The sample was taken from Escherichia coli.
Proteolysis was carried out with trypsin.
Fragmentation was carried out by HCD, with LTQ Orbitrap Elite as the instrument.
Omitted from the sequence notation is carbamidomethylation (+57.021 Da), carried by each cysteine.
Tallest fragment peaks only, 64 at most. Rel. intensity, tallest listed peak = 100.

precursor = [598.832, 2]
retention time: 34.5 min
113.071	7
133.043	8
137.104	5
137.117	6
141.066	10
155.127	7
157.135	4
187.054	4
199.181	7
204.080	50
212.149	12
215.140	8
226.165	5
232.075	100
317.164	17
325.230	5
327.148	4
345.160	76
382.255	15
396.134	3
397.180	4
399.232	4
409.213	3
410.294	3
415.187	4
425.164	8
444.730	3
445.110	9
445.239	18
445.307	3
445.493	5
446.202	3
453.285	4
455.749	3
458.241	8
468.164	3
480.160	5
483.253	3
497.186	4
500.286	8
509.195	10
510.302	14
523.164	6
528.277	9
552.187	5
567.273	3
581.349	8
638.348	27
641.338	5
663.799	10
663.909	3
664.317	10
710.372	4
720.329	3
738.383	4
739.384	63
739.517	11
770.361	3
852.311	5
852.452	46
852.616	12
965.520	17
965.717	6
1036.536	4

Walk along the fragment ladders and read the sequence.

Precursor at m/z 598.832 and 2+, hence neutral mass 1195.649 Da.

y ladder from the C-terminus, baseline water + proton = 19.018:
y1 155.127: +136.109 = K(+8.01)
y2 212.149: +57.022 = G
y3 325.230: +113.081 = L/I
y4 382.255: +57.025 = G
y5 453.285: +71.030 = A
y6 510.302: +57.017 = G
y7 581.349: +71.047 = A
From the last y ion up to MH+: 615.31 = an open gap

b ladder from the N-terminus, baseline proton = 1.007:
b2 232.075: +231.068 = a gap consistent with A + C(+57.02)
b3 345.160: +113.085 = L/I
b4 458.241: +113.081 = L/I

From b 458.241, y 581.349 and the neutral mass: 158.07 = a gap consistent with A + S, or G + T

Sequence with mass gaps: [gap 231.068]LL[gap 158.07]AGAGLGK[Label:13C(6)15N(2)]. L stands for leucine or isoleucine, which have the same mass.

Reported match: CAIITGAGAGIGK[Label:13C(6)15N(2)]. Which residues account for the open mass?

Gap 231.068 -> C[Carbamidomethyl]A (231.068)
Gap 158.07 -> TG (158.069)
The peptide's calculated mass is 1195.647 Da.

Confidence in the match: confident
Annotated peaks: 232.08 = b2, 345.16 = b3, 204.08 = a2, 317.16 = a3, 382.26 = y4, 510.30 = y6, 212.15 = y2, 133.04 = a1, 581.35 = y7, 458.24 = b4, 215.14 = int. IT, 155.13 = y1, 137.12 = y1-H2O, 325.23 = y3, 453.29 = y5, 327.15 = b3-H2O